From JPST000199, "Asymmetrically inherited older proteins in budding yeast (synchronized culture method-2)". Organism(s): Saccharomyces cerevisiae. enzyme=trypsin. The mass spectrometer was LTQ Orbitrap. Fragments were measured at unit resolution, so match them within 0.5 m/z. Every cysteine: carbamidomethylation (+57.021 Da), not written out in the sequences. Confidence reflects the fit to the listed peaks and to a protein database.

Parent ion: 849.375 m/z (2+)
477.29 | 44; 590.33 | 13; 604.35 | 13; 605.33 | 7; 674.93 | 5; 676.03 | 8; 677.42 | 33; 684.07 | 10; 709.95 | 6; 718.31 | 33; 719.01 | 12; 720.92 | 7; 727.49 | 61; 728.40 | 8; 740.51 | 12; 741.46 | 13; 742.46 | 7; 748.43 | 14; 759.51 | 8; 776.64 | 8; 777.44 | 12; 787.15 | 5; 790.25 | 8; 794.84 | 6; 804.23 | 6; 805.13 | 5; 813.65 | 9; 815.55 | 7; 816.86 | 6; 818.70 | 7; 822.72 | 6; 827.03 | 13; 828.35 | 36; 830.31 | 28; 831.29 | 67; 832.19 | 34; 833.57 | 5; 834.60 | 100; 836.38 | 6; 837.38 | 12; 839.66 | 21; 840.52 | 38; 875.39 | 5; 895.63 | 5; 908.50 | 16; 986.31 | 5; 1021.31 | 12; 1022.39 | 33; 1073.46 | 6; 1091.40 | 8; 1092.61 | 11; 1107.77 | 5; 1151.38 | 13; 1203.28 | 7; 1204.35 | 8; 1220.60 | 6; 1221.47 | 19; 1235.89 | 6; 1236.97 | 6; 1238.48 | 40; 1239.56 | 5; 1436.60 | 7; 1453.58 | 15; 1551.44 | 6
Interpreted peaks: 477.29 y4, 590.33 y5 +L, 677.42 y6 +S, 748.43 y7 +A, 908.50 y8 +C, 1022.39 y9 +N, 1151.38 y10 +E, 1238.48 y11 +S, 684.07 y12(2+) +Q, 1453.58 y13 +S, 727.49 y13(2+), 790.25 b7, 1021.31 b9 +CA, 1221.47 b11 +SL, 1551.44 b14 +SQD, 1220.60 y11-H2O, 1091.40 b10-NH3, 1204.35 b11-NH3, 840.52 prec-H2O(2+), 1239.56 y11 isotope
Hits:
  IMSQSENCASLSQDK 99%
Calculated mass: 1696.7396 Da; Matched intensity: 40%; Taxon: Saccharomyces cerevisiae; Residues the ladder does not order: I1-M2, S12-D14